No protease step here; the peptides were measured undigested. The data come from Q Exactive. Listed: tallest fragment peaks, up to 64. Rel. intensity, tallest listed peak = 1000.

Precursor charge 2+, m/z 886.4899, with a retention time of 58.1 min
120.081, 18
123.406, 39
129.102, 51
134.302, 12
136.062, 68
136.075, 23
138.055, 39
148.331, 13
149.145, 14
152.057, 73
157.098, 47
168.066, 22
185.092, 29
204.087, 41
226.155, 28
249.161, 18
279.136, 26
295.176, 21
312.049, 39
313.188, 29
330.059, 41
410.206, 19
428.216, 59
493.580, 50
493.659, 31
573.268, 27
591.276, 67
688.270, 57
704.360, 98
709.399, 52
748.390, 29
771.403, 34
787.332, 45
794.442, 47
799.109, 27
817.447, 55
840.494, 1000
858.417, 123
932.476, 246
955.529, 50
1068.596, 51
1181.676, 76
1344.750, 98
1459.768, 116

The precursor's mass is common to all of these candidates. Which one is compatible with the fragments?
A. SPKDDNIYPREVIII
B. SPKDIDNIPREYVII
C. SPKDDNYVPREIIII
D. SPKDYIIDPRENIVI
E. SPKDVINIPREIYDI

D

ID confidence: 99%
Labelled peaks: 840.49 y7, 955.53 y8, 1068.60 y9, 1181.68 y10, 1344.75 y11, 1459.77 y12, 794.44 y13^2, 185.09 b2, 313.19 b3, 428.22 b4, 591.28 b5, 704.36 b6, 817.45 b7, 932.48 b8, 771.40 b13^2, 295.18 b3-H2O, 410.21 b4-H2O, 573.27 b5-H2O, 157.10 a2, 226.16 PK internal, 709.40 PRENIV internal, 136.08 Imm-Y